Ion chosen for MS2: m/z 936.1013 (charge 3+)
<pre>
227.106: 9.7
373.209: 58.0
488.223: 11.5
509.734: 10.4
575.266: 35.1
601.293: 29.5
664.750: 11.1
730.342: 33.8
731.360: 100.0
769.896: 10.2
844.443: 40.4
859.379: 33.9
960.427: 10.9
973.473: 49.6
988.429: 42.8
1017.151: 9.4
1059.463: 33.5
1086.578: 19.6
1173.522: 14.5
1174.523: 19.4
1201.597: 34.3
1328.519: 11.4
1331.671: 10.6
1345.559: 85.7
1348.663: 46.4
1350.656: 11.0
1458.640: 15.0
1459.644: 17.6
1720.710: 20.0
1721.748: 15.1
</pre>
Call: SRDEIEEEANGDIFDIEIGVSDPEK
Estimated confidence: 99%
Elemental formula: C118H184N30O49
Monoisotopic mass: 2805.2828 Da
Mass error: -0.3 ppm
Matched intensity: 89%
Backbone bonds with an ion: 15 of 24
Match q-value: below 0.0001
Protein match: Sorting nexin-2 (Snx2, Q9CWK8)
Protein positions: 127-151
Organism: Mus musculus
Precursor neutral mass: 2805.282 Da
Order taken from the database: S1-I5, G11-D12, G19-V20, S21-D22, P23-K25
Interpreted peaks: 731.360 (y7), 1345.559 (b12), 373.209 (y3), 973.473 (y9), 1348.663 (y12), 988.429 (b8), 844.443 (y8), 575.266 (y5), 1201.597 (y11), 859.379 (b7), 730.342 (b6), 1059.463 (b9), 601.293 (b5), 1720.710 (b15), 1086.578 (y10), 1174.523 (b10 isotope), 1459.644 (b13 isotope), 1458.640 (b13), 1173.522 (b10), 1328.519 (b12-NH3), 960.427 (a8), 227.106 (PE internal)

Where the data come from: The material is from Mus musculus. Proteins were subjected to digestion with trypsin. Acquisition: HCD on Orbitrap Exploris 480.